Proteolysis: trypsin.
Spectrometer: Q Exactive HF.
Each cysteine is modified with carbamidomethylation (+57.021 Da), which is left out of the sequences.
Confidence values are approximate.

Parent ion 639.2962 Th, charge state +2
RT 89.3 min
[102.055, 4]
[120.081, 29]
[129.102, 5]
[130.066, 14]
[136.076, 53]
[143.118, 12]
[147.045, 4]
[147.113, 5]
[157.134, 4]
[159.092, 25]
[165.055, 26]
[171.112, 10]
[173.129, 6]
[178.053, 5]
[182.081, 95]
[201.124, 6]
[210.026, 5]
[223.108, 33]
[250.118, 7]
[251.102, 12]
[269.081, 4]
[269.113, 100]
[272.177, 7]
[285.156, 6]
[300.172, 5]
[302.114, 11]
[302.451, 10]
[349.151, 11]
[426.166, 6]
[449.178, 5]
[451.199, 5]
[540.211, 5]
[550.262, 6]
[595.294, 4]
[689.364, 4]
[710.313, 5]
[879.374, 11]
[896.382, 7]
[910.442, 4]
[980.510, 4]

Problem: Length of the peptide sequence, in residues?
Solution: 10 amino acid residues.

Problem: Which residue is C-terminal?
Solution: Tyrosine, i.e. Y.

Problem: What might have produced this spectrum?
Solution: VANYFDWISY, probability 99%

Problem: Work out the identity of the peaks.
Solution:
ion	m/z
immonium F	120.08
immonium Y	136.08
a2	143.12
immonium W	159.09
b2	171.11
internal IS-CO	173.13
y1	182.08
internal IS	201.12
y2-H2O	251.10
y2	269.11
internal WI-CO	272.18
b3	285.16
internal WI	300.17
internal DW	302.11
internal ANY	349.15
internal YFD	426.17
internal FDW	449.18
internal NYFD	540.21
y4-H2O	550.26
b5	595.29
b6	710.31
b7-NH3	879.37
b7	896.38

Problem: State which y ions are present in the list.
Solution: y1 and y2.

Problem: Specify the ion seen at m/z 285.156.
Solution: The ion observed at m/z 285.156 is b3. It represents the first 3 residues (VAN), charge 1+.

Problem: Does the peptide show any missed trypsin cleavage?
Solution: No, none.